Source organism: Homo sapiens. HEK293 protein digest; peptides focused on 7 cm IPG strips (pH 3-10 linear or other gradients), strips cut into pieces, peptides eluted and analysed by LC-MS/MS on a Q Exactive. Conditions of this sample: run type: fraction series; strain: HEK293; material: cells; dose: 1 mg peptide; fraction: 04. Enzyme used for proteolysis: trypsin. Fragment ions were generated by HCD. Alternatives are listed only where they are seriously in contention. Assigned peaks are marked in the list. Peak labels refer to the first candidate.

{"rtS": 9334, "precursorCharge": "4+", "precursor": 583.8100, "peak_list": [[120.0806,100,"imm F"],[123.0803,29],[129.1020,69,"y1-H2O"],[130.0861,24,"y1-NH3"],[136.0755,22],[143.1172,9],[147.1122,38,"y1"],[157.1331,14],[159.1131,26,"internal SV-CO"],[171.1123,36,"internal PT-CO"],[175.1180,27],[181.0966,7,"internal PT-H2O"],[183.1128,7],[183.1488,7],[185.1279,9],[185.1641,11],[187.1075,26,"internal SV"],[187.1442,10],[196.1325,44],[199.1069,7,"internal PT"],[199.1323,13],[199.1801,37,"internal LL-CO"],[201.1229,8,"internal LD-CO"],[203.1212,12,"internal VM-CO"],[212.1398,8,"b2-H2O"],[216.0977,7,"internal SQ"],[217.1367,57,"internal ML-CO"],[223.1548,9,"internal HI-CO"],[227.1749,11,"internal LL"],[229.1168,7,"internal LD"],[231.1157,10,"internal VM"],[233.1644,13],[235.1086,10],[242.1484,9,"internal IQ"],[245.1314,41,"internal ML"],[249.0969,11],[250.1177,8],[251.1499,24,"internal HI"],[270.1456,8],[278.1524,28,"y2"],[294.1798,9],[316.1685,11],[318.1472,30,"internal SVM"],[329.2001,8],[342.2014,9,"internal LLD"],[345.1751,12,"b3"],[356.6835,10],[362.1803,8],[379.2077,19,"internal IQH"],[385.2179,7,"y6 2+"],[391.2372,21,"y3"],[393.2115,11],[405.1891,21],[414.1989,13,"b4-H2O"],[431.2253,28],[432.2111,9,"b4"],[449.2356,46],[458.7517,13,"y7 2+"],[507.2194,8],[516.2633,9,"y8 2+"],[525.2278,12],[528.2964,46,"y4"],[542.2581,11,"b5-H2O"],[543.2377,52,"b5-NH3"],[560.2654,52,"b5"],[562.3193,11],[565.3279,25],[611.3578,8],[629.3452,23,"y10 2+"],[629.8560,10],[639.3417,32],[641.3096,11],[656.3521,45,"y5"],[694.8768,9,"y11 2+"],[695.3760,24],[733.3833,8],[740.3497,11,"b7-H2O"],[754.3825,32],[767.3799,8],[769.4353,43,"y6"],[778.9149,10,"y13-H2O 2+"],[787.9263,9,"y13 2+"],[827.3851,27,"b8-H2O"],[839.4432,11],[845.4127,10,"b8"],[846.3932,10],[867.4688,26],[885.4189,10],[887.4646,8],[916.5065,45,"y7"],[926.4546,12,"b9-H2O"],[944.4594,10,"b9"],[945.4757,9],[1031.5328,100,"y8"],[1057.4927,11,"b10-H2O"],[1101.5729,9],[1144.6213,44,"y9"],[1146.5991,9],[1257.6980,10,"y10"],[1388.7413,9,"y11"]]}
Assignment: KTDSQPTSVMLLDFIQHIMK
Conf.: 90%
Calculated monoisotopic mass: 2331.1967 Da
Precursor mass error: +6.1 ppm
Intensity explained: 66%
Bond coverage: 16 of 19
Taxon: Homo sapiens
Neutral mass: 2331.211 Da